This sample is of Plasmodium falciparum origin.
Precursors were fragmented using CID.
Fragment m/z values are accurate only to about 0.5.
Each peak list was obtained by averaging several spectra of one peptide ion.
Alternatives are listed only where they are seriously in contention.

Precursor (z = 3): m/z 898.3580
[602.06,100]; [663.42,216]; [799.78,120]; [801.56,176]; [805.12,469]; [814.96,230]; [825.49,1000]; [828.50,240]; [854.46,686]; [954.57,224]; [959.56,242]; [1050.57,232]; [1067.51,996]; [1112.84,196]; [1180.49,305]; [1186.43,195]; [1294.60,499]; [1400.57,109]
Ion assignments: 825.49 [y6], 1067.51 [y8 +NQ], 1180.49 [y9 +L], 1294.60 [y10 +N], 1186.43 [b10], 602.06 [b11-H3PO4^2], 805.12 [b14-H2O^2]
Peptide call: DSNS(ph)NKDSEENVNLNQYNDEER
ID confidence: 30%
Alternatives: DS(ph)NSNKDSEENVNLNQYNDEER, 30%; DSNSNKDS(ph)EENVNLNQYNDEER, 25%
Localization is not certain.